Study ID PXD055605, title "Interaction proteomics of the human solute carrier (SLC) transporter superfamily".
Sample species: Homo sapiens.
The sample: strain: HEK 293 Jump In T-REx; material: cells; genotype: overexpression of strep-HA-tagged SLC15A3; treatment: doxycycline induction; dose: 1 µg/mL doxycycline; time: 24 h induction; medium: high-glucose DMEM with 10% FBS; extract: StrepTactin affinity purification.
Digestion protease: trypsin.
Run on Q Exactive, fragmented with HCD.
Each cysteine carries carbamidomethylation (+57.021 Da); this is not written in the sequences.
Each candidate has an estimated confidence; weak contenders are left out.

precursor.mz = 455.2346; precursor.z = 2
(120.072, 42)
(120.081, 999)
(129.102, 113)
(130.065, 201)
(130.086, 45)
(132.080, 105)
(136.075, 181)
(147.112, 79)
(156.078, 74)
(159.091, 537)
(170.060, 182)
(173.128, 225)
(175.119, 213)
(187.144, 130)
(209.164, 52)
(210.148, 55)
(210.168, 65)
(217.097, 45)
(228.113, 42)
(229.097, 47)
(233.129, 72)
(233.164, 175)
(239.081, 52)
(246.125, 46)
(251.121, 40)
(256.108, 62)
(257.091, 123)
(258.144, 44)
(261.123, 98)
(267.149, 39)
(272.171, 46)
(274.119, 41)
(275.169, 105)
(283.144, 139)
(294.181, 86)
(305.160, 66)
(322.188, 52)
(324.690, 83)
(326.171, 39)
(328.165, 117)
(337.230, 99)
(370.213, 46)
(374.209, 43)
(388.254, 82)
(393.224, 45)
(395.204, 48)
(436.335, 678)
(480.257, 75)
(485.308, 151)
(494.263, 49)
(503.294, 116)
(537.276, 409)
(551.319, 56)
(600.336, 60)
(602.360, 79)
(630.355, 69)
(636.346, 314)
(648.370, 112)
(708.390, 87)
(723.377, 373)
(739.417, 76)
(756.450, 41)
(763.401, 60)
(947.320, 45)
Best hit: WSVGSAFR, almost certain, 99%
Modified residues: none
Elemental formula: C42H60N12O11
Calculated monoisotopic mass: 908.4505 Da
Precursor error: +4.6 ppm
Share of listed intensity explained: 40%
Taxon: Homo sapiens
Observed mass: 908.455 Da
Residues the ladder does not order: none
Explained peaks: 175.119 [y1], 322.188 [y2], 393.224 [y3], 480.257 [y4], 537.276 [y5], 636.346 [y6], 723.377 [y7], 274.119 [b2], 305.160 [y2-NH3], 256.108 [b2-H2O], 246.125 [a2], 120.081 [immonium F], 159.091 [immonium W]